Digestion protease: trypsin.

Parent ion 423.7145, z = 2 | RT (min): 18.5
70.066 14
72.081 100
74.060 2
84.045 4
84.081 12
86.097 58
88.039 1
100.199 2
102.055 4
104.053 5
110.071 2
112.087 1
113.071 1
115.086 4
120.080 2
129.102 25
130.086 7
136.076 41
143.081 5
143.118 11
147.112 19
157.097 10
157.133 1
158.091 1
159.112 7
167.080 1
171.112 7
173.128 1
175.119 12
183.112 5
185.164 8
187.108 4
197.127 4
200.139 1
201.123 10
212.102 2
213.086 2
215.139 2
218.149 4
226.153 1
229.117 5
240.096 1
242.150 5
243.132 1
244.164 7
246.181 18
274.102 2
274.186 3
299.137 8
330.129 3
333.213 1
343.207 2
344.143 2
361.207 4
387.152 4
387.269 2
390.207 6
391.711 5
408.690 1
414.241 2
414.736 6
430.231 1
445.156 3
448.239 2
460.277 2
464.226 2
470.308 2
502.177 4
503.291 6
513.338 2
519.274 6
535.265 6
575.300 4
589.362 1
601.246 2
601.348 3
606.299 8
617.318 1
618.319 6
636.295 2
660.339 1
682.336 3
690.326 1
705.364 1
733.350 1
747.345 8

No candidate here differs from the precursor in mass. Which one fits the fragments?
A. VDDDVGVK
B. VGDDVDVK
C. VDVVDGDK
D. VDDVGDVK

Answer: B
The b and y ions that match come to 6 for A, 10 for B, 2 for C and 6 for D.

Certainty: high
Assigned peaks: 72.081 -> imm. V, 129.102 -> a_2, 147.112 -> y_1, 246.181 -> y_2, 84.081 -> imm. K-NH3, 157.097 -> b_2, 747.345 -> y_7, 130.086 -> y_1-NH3, 361.207 -> y_3, 575.300 -> y_5, 387.152 -> b_4, 445.156 -> int. DDVD, 330.129 -> int. DDV, 460.277 -> y_4, 601.246 -> b_6, 690.326 -> y_6, 88.039 -> imm. D